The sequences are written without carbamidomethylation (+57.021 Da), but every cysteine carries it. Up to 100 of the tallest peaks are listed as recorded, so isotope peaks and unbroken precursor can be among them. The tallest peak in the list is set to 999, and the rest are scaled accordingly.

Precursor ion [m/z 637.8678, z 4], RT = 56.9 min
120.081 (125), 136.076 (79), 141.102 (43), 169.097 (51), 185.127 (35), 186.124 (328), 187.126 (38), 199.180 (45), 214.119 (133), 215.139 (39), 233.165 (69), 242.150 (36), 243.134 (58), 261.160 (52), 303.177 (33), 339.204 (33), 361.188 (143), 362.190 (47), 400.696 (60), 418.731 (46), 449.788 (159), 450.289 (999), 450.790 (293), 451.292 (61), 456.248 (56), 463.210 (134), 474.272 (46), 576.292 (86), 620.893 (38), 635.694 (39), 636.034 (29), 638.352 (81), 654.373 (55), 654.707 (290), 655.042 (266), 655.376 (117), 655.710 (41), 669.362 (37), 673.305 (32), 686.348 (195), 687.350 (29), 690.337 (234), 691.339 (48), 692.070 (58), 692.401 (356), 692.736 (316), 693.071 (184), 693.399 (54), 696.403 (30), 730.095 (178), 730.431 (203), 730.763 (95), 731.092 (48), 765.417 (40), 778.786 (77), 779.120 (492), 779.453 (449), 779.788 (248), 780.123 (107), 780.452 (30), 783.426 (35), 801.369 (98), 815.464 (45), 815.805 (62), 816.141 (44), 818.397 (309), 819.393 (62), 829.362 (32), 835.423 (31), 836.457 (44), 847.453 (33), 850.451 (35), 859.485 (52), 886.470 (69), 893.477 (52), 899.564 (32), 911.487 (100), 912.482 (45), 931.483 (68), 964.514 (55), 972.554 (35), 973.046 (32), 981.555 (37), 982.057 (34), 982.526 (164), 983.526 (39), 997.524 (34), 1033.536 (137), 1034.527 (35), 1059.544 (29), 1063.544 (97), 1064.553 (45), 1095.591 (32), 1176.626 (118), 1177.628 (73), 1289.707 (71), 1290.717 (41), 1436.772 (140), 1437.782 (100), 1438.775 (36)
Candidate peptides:
  NVFIIGATNR[Label:13C(6)15N(4)]PDIIDPAILR[Label:13C(6)15N(4)]PGR[Label:13C(6)15N(4)] (99%)
Modified residues: a heavy SILAC label on R10, a heavy SILAC label on R20 and a heavy SILAC label on R23 | Theoretical neutral mass: 2547.4428 Da | Bond coverage: 10 of 22 | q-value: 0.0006 | From protein: Transitional endoplasmic reticulum ATPase (VCP, P55072) | Residues: 616-638 | Species: Homo sapiens | Measured neutral mass: 2547.442 Da | Order not fixed by the main ion series: N1-V2, A7-D12, I13-D15, P16-R20
Marked peaks: y1 +R[Label:13C(6)15N(4)] at 185.127 | y2 +G at 242.150 | y3 +P at 339.204 | y8 at 899.564 | y8²⁺ at 450.289 | y11²⁺ +IID at 620.893 | y17³⁺ at 635.694 | y18²⁺ +G at 981.555 | y18³⁺ at 654.707 | y19³⁺ +I at 692.401 | y20³⁺ +I at 730.095 | y21³⁺ +F at 779.120 | b2 +NV at 214.119 | b3 +F at 361.188 | b4 +I at 474.272 | y18-H2O²⁺ at 972.554 | a2 at 186.124 | PA-CO internal at 141.102 | PA internal at 169.097 | FI-CO internal at 233.165 | FI internal at 261.160 | Imm-F at 120.081 | a2 iso1 at 187.126 | b3 iso1 at 362.190 | y8²⁺ iso1 at 450.790 | y8²⁺ iso2 at 451.292 | y17³⁺ iso1 at 636.034 | y18³⁺ iso1 at 655.042 | y18³⁺ iso2 at 655.376 | y18³⁺ iso3 at 655.710 | y19³⁺ iso1 at 692.736 | y19³⁺ iso2 at 693.071 | y20³⁺ iso1 at 730.431 | y20³⁺ iso2 at 730.763 | y20³⁺ iso3 at 731.092 | y21³⁺ iso1 at 779.453 | y21³⁺ iso2 at 779.788 | y21³⁺ iso3 at 780.123 | y18²⁺ iso1 at 982.057

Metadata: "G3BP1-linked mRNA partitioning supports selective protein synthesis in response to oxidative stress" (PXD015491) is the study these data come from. Material from Homo sapiens was analysed. Peptides were generated by digestion with trypsin. Mass spectrometer: Orbitrap Fusion Lumos. Fragmentation method: HCD.